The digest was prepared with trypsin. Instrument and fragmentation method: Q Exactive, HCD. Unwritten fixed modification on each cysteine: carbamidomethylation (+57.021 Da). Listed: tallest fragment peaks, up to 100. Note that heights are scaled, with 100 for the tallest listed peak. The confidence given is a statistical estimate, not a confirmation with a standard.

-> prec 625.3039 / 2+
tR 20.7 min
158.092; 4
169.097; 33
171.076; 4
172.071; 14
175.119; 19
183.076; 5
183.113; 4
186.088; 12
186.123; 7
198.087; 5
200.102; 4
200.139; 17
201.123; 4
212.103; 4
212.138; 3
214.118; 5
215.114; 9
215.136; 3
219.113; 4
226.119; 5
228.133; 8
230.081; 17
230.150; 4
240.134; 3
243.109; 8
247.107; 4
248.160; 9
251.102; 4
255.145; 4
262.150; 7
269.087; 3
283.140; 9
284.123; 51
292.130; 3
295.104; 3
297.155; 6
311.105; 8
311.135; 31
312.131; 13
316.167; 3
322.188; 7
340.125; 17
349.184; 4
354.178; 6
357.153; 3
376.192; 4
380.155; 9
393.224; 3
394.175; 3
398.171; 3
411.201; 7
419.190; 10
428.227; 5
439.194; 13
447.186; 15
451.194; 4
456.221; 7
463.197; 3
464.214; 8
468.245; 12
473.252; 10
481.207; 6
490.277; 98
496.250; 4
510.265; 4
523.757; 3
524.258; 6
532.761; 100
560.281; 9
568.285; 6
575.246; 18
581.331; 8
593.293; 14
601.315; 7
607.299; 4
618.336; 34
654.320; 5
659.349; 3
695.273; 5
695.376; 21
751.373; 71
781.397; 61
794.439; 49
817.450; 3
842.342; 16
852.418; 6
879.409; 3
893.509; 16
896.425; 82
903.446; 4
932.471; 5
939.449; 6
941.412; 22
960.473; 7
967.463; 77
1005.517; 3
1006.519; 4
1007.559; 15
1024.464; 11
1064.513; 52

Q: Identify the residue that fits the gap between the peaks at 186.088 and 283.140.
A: Delta = 97.052; match: proline (P) (residue mass 97.053).

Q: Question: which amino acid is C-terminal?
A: Arginine [R].

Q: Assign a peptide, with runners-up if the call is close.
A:
1) GGAPADYQPAFR	0.99

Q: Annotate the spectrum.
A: 158.092 [a3], 169.097 [AP internal], 175.119 [y1], 186.088 [b3], 219.113 [AF internal], 226.119 [QP internal], 240.134 [APA internal], 255.145 [a4], 283.140 [b4], 284.123 [PAD internal], 292.130 [YQ internal], 297.155 [QPA internal], 316.167 [PAF internal], 322.188 [y2], 354.178 [b5], 393.224 [y3], 447.186 [PADY internal], 451.194 [b6-H2O], 473.252 [y4-NH3], 490.277 [y4], 523.757 [y9-H2O++], 532.761 [y9++], 568.285 [y10++], 575.246 [PADYQ internal], 601.315 [y5-NH3], 618.336 [y5], 781.397 [y6], 896.425 [y7], 967.463 [y8], 1064.513 [y9]
Looks chimeric with: YM[+15.9949]VFACSDSR, 2+, precursor 626.26. Ions: 262.150 [y2], 311.105 [b2], 464.214 [y4], 695.273 [y6], 842.342 [y7], 941.412 [y8]